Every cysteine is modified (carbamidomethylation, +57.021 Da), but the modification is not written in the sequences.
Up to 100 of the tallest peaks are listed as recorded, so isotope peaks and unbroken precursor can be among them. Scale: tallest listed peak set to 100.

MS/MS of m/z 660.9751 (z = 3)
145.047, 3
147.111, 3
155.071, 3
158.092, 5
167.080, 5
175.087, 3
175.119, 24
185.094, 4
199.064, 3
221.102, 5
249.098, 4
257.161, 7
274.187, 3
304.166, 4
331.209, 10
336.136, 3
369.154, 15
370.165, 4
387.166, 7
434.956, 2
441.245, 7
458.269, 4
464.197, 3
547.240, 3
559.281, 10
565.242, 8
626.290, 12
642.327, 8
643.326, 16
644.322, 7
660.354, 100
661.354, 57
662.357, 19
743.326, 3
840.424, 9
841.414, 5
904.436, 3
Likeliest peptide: (pyro)-QHSQTPSTLNPTM(ox)PASER
Estimated confidence: 90%
Theoretical neutral mass: 1979.9007 Da
Bonds covered: 8 of 17
From protein: Ras/Rap GTPase-activating protein SynGAP (Syngap1, F6SEU4)
Residues: 1133-1150
Organism: Mus musculus
Neutral mass: 1979.903 Da
Stretches of unproven order: Q1-H2, P6-N10, P11-M13, P14-S16
Fragment assignments: 158.092 is y(1)-NH3 | 175.119 is y(1) | 221.102 is a(2) | 249.098 is b(2) | 304.166 is y(2) | 336.136 is b(3) | 464.197 is b(4) | 547.240 is b(5)-H2O | 559.281 is y(5) | 565.242 is b(5) | 642.327 is y(6)-CH4SO | 904.436 is y(8)

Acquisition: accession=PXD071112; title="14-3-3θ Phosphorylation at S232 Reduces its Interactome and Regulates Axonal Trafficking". The sample was taken from Mus musculus. Conditions of this sample: material: cerebral cortex; genotype: Cre control; sex: female; time: 3 months of age; extract: anti-14-3-3θ immunoprecipitation. The protein sample was treated with trypsin for digestion. Acquisition: HCD on LTQ Orbitrap Velos.